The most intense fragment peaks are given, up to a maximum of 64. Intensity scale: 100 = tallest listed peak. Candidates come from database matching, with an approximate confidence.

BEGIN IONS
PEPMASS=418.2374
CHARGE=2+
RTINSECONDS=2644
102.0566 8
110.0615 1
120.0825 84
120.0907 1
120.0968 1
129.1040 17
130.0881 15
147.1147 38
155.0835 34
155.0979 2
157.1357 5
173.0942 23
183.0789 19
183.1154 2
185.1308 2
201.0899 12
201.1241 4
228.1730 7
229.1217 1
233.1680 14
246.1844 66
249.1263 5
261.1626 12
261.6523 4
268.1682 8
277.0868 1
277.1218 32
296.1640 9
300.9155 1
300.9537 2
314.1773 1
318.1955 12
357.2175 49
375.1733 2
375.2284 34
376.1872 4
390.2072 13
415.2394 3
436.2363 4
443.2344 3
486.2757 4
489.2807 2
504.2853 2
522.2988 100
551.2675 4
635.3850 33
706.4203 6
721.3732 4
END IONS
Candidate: EALFEVK (99%)
PTMs: none; Elemental formula: C39H62N8O12; Calculated monoisotopic mass: 834.4487 Da; Matched intensity: 89%; Bonds covered: 6 of 6; Stretches of unproven order: none
Identified fragments:
m/z 102.0566: a1
m/z 120.0825: Imm-F
m/z 129.1040: y1-H2O
m/z 130.0881: y1-NH3
m/z 147.1147: y1
m/z 157.1357: int. AL-CO
m/z 173.0942: a2
m/z 183.0789: b2-H2O
m/z 185.1308: int. AL
m/z 201.0899: b2
m/z 201.1241: int. EV-CO
m/z 228.1730: y2-H2O
m/z 229.1217: int. EV
m/z 233.1680: int. LF-CO
m/z 246.1844: y2
m/z 249.1263: int. FE-CO
m/z 261.1626: int. LF
m/z 261.6523: y4++
m/z 277.1218: int. FE
m/z 296.1640: b3-H2O
m/z 314.1773: b3
m/z 318.1955: y5++
m/z 357.2175: y3-H2O
m/z 375.2284: y3
m/z 390.2072: int. LFE
m/z 443.2344: b4-H2O
m/z 489.2807: int. LFEV
m/z 504.2853: y4-H2O
m/z 522.2988: y4
m/z 635.3850: y5
m/z 706.4203: y6

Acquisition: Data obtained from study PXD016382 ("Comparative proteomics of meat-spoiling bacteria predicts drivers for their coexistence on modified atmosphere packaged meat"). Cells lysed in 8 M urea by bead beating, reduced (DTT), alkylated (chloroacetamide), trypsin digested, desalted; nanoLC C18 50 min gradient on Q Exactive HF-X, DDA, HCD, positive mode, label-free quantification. Sample conditions: material: bacterial cells; medium: meat simulation medium; time: exponential growth phase. Enzyme: trypsin. Spectra from Q Exactive HF-X, fragmentation method HCD.